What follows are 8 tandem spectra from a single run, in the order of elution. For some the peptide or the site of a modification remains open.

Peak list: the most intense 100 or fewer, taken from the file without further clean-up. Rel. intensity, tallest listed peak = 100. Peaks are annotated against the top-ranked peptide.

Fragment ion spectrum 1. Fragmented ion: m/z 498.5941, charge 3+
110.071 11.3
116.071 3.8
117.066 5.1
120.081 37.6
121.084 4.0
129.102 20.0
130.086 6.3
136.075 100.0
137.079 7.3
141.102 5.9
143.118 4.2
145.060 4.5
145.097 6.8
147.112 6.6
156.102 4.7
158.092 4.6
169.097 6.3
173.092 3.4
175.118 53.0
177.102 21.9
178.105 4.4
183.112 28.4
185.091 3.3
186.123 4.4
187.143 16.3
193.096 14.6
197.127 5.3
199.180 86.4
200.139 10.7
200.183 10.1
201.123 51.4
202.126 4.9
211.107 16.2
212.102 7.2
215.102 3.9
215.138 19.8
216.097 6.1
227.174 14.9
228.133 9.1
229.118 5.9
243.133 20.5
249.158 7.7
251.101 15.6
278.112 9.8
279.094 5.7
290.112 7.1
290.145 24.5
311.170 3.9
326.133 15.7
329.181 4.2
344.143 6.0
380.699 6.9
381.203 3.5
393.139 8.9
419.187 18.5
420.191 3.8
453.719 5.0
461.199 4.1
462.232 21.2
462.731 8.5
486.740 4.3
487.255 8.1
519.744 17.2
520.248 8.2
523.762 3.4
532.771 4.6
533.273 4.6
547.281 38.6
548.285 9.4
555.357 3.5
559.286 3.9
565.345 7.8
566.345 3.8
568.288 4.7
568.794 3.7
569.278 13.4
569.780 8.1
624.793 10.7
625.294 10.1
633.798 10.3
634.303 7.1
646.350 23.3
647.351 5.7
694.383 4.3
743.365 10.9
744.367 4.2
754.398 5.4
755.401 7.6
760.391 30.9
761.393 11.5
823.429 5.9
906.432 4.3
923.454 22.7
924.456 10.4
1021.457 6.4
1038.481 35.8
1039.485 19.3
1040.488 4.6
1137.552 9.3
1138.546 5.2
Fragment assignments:
y1 +R 175.118
y2 +D 290.145
y3 +E 419.187
y4 +K 547.281
y5 +V 646.350
y6 +N 760.391
y6^2 380.699
y7 +Y 923.454
y7^2 462.232
y8 +D 1038.481
y8^2 519.744
y9 +V 1137.552
y9^2 569.278
y10^2 +E 633.798
b2 +II 227.174
y1-NH3 158.092
y6-NH3 743.365
y7-NH3 906.432
y7-NH3^2 453.719
y8-NH3 1021.457
y10-H2O^2 624.793
a2 199.180
internal-EV-CO 201.123
internal-EV-H2O 211.107
internal-VD 215.102
internal-IE-CO 215.138
internal-EV 229.118
internal-IE 243.133
internal-DY-CO 251.101
internal-YN 278.112
internal-DY 279.094
internal-EVD-H2O 326.133
internal-EVD 344.143
internal-DYN 393.139
imm. Y 136.075
imm. Y iso1 137.079
a2 iso1 200.183
internal-EV-CO iso1 202.126
y6^2 iso1 381.203
y3 iso1 420.191
y7^2 iso1 462.731
y8^2 iso1 520.248
y4 iso1 548.285
y9^2 iso1 569.780
y10-H2O^2 iso1 625.294
y10^2 iso1 634.303
y5 iso1 647.351
y6-NH3 iso1 744.367
y6 iso1 761.393
y7 iso1 924.456
y8 iso1 1039.485
y8 iso2 1040.488
y9 iso1 1138.546
Top candidate: IIEVDYNVKEDR selected as M+1
Estimated probability: 0.99
Calculated monoisotopic mass: 1491.7569 Da; Species: Phaeodactylum tricornutum

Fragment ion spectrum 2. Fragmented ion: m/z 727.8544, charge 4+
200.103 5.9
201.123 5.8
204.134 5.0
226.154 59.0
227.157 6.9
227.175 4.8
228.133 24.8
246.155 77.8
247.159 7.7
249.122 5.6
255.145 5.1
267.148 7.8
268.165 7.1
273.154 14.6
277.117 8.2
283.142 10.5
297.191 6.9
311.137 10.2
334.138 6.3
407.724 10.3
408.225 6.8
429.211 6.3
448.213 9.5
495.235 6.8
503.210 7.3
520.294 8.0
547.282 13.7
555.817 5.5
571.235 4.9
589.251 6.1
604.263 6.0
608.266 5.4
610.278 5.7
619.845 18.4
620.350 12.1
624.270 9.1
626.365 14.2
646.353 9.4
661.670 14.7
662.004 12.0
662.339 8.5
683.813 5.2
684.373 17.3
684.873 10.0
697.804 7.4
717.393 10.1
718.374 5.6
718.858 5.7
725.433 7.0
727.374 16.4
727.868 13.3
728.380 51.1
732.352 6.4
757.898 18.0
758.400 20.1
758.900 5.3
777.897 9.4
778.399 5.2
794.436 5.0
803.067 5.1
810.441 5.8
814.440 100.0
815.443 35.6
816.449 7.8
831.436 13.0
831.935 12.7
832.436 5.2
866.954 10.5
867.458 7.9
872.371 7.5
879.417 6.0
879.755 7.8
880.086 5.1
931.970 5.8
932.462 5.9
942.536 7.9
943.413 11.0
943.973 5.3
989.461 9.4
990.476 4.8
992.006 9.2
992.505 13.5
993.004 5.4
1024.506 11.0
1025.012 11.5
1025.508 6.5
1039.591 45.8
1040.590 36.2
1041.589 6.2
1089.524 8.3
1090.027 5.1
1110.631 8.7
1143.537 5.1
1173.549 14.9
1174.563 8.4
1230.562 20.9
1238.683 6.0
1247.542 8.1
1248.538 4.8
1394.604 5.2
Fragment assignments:
y2 +AR 246.155
y4 +SD 448.213
y5 +V 547.282
y6 +V 646.353
y7 +A 717.393
y8 +P 814.440
y8^2 407.724
y9 +K 942.536
y10 +P 1039.591
y10^2 520.294
y11 +A 1110.631
y11^2 555.817
y13 +GA 1238.683
y13^2 619.845
y14^2 +E 684.373
y15^2 +F 757.898
y16^2 +F 831.436
y17^2 +A 866.954
y20^2 +GEE 1024.506
y25^3 879.417
b2 +[Carbamidomethyl]-SK 273.154
b4 +DD 503.210
b5 +T 604.263
b6 +K 732.352
b11 1247.542
b11^2 624.270
b12 +F 1394.604
b12^2 697.804
b2-H2O 255.145
internal-GAA 200.103
internal-PK 226.154
internal-FE-CO 249.122
internal-PAV 268.165
internal-FE 277.117
internal-APK 297.191
internal-FEG 334.138
internal-PK iso1 227.157
y2 iso1 247.159
y8^2 iso1 408.225
y13^2 iso1 620.350
y14^2 iso1 684.873
y15^2 iso1 758.400
y15^2 iso2 758.900
y8 iso1 815.443
y8 iso2 816.449
y16^2 iso1 831.935
y16^2 iso2 832.436
y17^2 iso1 867.458
y25^3 iso1 879.755
y25^3 iso2 880.086
y20^2 iso1 1025.012
y20^2 iso2 1025.508
y10 iso1 1040.590
y10 iso2 1041.589
b11 iso1 1248.538
Top candidate: [Carbamidomethyl]-SKDDTKEGEEAFFEGAAPKPAVVSDAR
Estimated probability: 0.65
Alternative assignments: SK[Carbamidomethyl]DDTKEGEEAFFEGAAPKPAVVSDAR [0.05]; other [0.30]
The site of the modification is ambiguous.

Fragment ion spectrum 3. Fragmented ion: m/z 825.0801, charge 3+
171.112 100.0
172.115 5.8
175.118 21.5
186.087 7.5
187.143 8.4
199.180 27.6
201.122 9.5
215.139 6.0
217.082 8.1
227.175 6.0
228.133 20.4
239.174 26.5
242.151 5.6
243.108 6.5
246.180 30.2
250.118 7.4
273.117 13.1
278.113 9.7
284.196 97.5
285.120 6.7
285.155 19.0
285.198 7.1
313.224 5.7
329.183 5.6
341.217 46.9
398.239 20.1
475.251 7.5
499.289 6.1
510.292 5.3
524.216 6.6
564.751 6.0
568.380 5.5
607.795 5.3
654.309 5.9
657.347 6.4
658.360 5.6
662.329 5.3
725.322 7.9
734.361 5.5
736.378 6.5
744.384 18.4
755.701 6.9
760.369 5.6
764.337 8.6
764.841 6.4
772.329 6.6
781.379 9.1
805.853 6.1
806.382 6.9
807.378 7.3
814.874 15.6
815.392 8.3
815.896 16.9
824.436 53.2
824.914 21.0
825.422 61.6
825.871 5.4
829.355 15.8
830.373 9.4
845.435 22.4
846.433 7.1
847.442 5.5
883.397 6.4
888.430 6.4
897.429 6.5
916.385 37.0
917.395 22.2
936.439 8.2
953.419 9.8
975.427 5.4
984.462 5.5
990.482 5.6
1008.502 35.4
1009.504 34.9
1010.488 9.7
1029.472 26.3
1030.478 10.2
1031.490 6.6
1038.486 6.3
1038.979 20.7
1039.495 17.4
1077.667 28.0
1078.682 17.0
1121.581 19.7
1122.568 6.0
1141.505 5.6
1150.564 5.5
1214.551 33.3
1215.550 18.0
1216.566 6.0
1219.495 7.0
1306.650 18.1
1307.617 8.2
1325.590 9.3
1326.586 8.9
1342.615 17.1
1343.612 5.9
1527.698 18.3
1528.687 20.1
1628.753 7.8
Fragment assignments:
y2 +VK 246.180
y4 +ND 475.251
y6 +C[Carbamidomethyl]H 772.329
y7 +G 829.355
y8 +S 916.385
y9 +L 1029.472
y11 +GQ 1214.551
y12 +Q 1342.615
y14 +GQ 1527.698
y14^2 764.337
y15 +T 1628.753
y15^2 814.874
y17^2 +NY 953.419
y19^2 +GI 1038.486
b2 +AV 171.112
b3 +L 284.196
y12-NH3 1325.590
y15-H2O^2 805.853
b19-H2O^2 990.482
internal-GIN 285.155
internal-QLS 329.183
internal-IGIN 398.239
b2 iso1 172.115
b3 iso1 285.198
y14^2 iso1 764.841
y8 iso1 917.395
y9 iso1 1030.478
y9 iso2 1031.490
y19^2 iso1 1038.979
y11 iso1 1215.550
y12-NH3 iso1 1326.586
y12 iso1 1343.612
Top candidate: AVLIGINYTGQQGQLSGC[Carbamidomethyl]HNDVK selected as M+1
Estimated probability: 0.60
Alternative assignments: AVLIGIN[Deamidated]YTGQQGQLSGC[Carbamidomethyl]HNDVK [0.40]
The 1 Da shift has two readings: isotope or deamidation.
Species: Phaeodactylum tricornutum

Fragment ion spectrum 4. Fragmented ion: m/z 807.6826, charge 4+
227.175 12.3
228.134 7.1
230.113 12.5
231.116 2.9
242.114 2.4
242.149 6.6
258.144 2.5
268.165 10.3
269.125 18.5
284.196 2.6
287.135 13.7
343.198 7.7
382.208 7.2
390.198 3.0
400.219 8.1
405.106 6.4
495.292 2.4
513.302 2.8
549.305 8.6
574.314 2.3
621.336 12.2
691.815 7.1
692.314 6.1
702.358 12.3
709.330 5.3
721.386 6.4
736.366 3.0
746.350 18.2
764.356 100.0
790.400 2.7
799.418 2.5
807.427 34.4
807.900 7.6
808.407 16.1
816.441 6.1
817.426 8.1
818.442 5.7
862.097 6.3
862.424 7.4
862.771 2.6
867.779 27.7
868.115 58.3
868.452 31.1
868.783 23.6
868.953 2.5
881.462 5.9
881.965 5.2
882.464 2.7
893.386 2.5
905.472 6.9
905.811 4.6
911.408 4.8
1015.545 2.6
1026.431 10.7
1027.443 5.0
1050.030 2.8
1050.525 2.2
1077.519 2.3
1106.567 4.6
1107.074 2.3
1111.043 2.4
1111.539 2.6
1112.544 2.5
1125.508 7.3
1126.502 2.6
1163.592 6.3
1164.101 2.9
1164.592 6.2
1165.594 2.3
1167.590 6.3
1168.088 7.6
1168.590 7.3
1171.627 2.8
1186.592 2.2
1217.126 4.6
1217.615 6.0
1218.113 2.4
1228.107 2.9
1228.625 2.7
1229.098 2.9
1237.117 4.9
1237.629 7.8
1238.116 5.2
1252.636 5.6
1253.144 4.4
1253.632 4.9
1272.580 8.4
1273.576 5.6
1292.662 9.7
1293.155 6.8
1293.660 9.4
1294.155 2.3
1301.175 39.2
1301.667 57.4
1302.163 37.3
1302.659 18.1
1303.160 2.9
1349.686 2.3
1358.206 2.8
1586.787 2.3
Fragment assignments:
y3 +NEK 390.198
y8 1015.545
y14^2 881.462
y18^2 1111.043
y19^2 +I 1167.590
y20^2 +V 1217.126
y21^2 +A 1252.636
y22^2 +P 1301.175
y22^3 867.779
y23^3 +I 905.472
b2 +IL 227.175
b3 +G 284.196
b5 +TQ 513.302
y2-H2O 258.144
y22-NH3^2 1292.662
b5-H2O 495.292
prec^4 807.427
internal-PAV 268.165
internal-GTQ-H2O 269.125
internal-GTQ 287.135
internal-TQI 343.198
internal-LGTQ 400.219
y22^3 iso1 868.115
y22^3 iso2 868.452
y22^3 iso3 868.783
y14^2 iso1 881.965
y14^2 iso2 882.464
y23^3 iso1 905.811
y18^2 iso1 1111.539
y19^2 iso1 1168.088
y19^2 iso2 1168.590
y21^2 iso1 1253.144
y22-NH3^2 iso1 1293.155
y22-NH3^2 iso2 1293.660
y22-NH3^2 iso3 1294.155
y22^2 iso1 1301.667
y22^2 iso2 1302.163
y22^2 iso3 1302.659
Top candidate: ILGTQIPAVINTEDRQLFSDRLNEINEK selected as M+1
Estimated probability: 0.90
Calculated monoisotopic mass: 3225.6994 Da; Species: Phaeodactylum tricornutum

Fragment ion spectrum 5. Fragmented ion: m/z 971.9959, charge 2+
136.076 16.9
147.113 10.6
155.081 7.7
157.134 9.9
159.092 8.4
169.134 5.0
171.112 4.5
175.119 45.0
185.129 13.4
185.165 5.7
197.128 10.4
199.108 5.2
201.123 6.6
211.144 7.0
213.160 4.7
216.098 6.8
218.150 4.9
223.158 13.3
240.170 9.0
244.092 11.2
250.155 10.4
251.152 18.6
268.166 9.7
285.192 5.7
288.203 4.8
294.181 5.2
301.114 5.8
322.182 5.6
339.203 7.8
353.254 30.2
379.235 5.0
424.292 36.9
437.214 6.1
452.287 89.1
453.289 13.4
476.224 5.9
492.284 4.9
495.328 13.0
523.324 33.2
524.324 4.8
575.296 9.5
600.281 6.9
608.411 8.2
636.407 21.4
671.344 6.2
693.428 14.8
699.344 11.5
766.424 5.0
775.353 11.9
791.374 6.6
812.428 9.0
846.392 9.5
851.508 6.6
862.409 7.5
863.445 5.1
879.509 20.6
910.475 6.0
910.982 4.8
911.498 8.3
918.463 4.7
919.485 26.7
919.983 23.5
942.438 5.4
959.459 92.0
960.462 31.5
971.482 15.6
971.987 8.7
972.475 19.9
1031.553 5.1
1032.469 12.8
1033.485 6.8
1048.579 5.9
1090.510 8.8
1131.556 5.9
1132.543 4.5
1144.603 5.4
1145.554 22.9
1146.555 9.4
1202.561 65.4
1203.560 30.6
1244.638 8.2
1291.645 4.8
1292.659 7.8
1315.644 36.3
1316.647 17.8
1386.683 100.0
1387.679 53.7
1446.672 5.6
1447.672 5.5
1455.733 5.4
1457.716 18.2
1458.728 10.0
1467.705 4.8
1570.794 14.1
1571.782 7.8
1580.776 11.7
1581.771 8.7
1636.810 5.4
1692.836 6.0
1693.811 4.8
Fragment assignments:
y1 +K 147.113
y2 +A 218.150
y9 775.353
y10 +A 846.392
y11 +W 1032.469
y12 +V 1131.556
y13 +L 1244.638
y17 1692.836
b2 +HL 251.152
b3 +A 322.182
b4 +D 437.214
b5 +Y 600.281
b6 +V 699.344
b7 +L 812.428
b8 +V 911.498
y2-NH3 201.123
a2 223.158
prec^2 971.987
imm. Y 136.076
imm. W 159.092
Top candidate: HLADYVLVWAGGGGDDVAK
Estimated probability: 0.90
Calculated monoisotopic mass: 1941.9585 Da; Species: Phaeodactylum tricornutum

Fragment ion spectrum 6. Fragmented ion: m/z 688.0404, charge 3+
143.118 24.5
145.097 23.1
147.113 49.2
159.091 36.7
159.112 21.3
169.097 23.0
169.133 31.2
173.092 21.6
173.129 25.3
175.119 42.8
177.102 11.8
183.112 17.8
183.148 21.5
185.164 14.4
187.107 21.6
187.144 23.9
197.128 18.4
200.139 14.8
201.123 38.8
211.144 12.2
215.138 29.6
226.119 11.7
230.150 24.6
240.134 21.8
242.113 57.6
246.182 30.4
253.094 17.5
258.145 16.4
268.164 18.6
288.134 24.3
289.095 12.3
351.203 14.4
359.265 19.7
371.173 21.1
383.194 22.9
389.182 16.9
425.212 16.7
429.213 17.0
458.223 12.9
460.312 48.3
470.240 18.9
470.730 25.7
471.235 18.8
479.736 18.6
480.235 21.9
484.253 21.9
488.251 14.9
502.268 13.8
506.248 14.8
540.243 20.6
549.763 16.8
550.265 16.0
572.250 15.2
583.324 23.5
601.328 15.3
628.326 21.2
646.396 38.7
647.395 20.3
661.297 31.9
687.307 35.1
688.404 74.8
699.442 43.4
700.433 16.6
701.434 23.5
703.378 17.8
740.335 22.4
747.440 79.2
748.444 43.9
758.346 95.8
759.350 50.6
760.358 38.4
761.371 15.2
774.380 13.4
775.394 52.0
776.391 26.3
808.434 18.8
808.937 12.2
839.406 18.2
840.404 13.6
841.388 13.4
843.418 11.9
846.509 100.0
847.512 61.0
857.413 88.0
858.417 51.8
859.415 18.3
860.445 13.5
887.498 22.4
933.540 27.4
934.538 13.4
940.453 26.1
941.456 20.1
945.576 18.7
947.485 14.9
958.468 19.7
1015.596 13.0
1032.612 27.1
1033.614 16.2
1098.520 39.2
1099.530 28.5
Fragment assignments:
y1 +K 147.113
y2 +V 246.182
y3 +L 359.265
y4 +T 460.312
y5 +W 646.396
y6 +T 747.440
y7 +V 846.509
y8 +V 945.576
y9 +S 1032.612
b4 425.212
b5 +D 540.243
b7 +FA 758.346
b8 +V 857.413
b8^2 429.213
b9 +T 958.468
b9^2 479.736
y9-NH3 1015.596
b7-H2O 740.335
b8-H2O 839.406
b9-H2O 940.453
b9-H2O^2 470.730
b10-H2O^2 506.248
b11-H2O 1098.520
b11-H2O^2 549.763
internal-TA-CO 145.097
internal-SV-CO 159.112
internal-SV-H2O 169.097
internal-TA 173.092
internal-VT-CO 173.129
internal-VT-H2O 183.112
internal-SV 187.107
internal-TL-CO 187.144
internal-TL-H2O 197.128
internal-VT 201.123
internal-TL 215.138
internal-ASV-H2O 240.134
internal-HD 253.094
internal-ASV 258.145
internal-TW 288.134
internal-TWT-H2O 371.173
internal-TWT 389.182
internal-VTWT 488.251
internal-TWTL 502.268
imm. W 159.091
b9-H2O^2 iso1 471.235
b9^2 iso1 480.235
b11-H2O^2 iso1 550.265
y5 iso1 647.395
y6 iso1 748.444
b7 iso1 759.350
b7 iso2 760.358
b8-H2O iso1 840.404
y7 iso1 847.512
b8 iso1 858.417
b8 iso2 859.415
b9-H2O iso1 941.456
y9 iso1 1033.614
b11-H2O iso1 1099.530
Top candidate: TSVHDFAVTASVVTWTLVK selected as M+1
Estimated probability: 0.98
Calculated monoisotopic mass: 2060.0942 Da; Species: Phaeodactylum tricornutum

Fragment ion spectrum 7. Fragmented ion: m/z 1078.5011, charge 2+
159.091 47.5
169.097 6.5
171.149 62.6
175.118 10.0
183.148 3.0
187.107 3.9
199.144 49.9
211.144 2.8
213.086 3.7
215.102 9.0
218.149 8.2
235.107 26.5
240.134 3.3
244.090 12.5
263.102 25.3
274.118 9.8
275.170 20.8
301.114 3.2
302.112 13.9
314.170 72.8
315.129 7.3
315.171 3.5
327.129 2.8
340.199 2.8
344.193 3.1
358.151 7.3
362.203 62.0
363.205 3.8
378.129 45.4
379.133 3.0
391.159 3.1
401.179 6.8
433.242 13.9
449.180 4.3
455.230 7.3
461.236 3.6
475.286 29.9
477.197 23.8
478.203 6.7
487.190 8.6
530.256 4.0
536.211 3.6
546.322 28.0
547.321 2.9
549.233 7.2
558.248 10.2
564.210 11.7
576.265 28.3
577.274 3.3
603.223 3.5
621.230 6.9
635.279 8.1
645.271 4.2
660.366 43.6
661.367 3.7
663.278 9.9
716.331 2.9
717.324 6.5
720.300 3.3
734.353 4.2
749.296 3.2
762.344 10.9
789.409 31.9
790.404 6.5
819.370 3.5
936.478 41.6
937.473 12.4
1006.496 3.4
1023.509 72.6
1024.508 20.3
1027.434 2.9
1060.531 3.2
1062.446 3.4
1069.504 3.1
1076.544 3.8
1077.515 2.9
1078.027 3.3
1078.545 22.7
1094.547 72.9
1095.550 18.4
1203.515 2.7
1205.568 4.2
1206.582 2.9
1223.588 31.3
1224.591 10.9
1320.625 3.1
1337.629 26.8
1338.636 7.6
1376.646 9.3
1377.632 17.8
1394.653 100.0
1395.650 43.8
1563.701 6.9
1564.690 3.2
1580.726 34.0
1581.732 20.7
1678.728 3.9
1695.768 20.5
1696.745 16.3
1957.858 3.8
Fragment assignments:
y2 +AK 218.149
y3 +G 275.170
y4 +S 362.203
y5 +L 475.286
y6 +A 546.322
y7 +N 660.366
y8 +E 789.409
y9 +F 936.478
y10 +S 1023.509
y11 +A 1094.547
y12 +E 1223.588
y13 +N 1337.629
y14 +G 1394.653
y15 +W 1580.726
y16 +D 1695.768
y18 +DF 1957.858
b2 +VV 199.144
b3 +D 314.170
b4 +F 461.236
b5 +D 576.265
b6 +W 762.344
b7 +G 819.370
b9 +NE 1062.446
y4-H2O 344.193
y11-H2O 1076.544
y12-H2O 1205.568
y14-H2O 1376.646
y14-NH3 1377.632
y15-NH3 1563.701
y16-NH3 1678.728
a2 171.149
a4 433.242
a6 734.353
internal-VD-CO 187.107
internal-VD 215.102
internal-SF 235.107
internal-NE 244.090
internal-DF 263.102
internal-DW-CO 274.118
internal-GNE 301.114
internal-DW 302.112
internal-NEA 315.129
internal-WGN 358.151
internal-DFD 378.129
internal-FEN 391.159
internal-FDW 449.180
internal-VDFD 477.197
internal-WGNE 487.190
internal-DFDW 564.210
imm. W 159.091
b3 iso1 315.171
y4 iso1 363.205
internal-DFD iso1 379.133
internal-VDFD iso1 478.203
y6 iso1 547.321
b5 iso1 577.274
y7 iso1 661.367
y9 iso1 937.473
y10 iso1 1024.508
y11 iso1 1095.550
y12 iso1 1224.591
y13 iso1 1338.636
y14 iso1 1395.650
y15 iso1 1581.732
Top candidate: VVDFDWGNEASFENALSGAK
Estimated probability: 0.99
Calculated monoisotopic mass: 2154.9858 Da; Species: Phaeodactylum tricornutum; Cleavage: one end was not made by the enzyme

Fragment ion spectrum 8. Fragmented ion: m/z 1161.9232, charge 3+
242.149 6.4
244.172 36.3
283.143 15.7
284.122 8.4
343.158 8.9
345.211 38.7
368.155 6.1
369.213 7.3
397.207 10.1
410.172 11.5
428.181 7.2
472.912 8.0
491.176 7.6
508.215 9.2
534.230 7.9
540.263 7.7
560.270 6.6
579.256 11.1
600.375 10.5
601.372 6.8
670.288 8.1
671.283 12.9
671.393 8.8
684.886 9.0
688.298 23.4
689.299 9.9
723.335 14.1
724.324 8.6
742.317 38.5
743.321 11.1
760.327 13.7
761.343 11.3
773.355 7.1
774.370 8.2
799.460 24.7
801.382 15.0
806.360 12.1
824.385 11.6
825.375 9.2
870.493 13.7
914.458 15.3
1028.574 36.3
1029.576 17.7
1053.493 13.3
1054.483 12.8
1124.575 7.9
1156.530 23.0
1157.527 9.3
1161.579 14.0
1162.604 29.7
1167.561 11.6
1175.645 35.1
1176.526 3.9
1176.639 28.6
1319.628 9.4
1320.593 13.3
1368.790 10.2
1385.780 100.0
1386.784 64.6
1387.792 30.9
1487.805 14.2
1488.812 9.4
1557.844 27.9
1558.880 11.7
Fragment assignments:
y3 +TPK 345.211
y6 +AAL 600.375
y7 +A 671.393
y9 +GA 799.460
y10 +A 870.493
y12 +GT 1028.574
y13 +F 1175.645
y15 +PI 1385.780
y17 +AT 1557.844
b3 +YFG 368.155
b7 760.327
b11 1156.530
y15-NH3^2 684.886
b5-H2O 508.215
b6-H2O 671.283
b7-H2O 742.317
a2 283.143
prec^3 1161.579
internal-QL 242.149
internal-PEG 284.122
internal-PEGI 397.207
internal-YYT-H2O 410.172
internal-YYT 428.181
internal-PEGIY 560.270
internal-PEGIYY 723.335
b7-H2O iso1 743.321
y12 iso1 1029.576
b11 iso1 1157.527
y13 iso1 1176.639
y15 iso1 1386.784
y15 iso2 1387.792
Top candidate: YFGGTYAPEGIYYTTQLATPIFGTAGAAAALTPK selected as M+1
Estimated probability: 0.90
Calculated monoisotopic mass: 3481.7446 Da; Species: Phaeodactylum tricornutum

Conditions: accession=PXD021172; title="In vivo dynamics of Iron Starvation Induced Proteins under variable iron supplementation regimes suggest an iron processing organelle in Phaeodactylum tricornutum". The sample is from Phaeodactylum tricornutum. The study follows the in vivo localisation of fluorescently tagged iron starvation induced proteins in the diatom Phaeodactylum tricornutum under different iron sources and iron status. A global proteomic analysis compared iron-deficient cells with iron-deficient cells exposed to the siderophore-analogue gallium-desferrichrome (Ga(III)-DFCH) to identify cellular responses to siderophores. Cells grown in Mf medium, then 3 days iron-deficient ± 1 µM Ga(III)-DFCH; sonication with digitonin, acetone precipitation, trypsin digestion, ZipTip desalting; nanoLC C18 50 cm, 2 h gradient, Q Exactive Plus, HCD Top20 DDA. Sample details: material: cells. Digestion of the proteins employed trypsin. Analysis was carried out on Q Exactive Plus.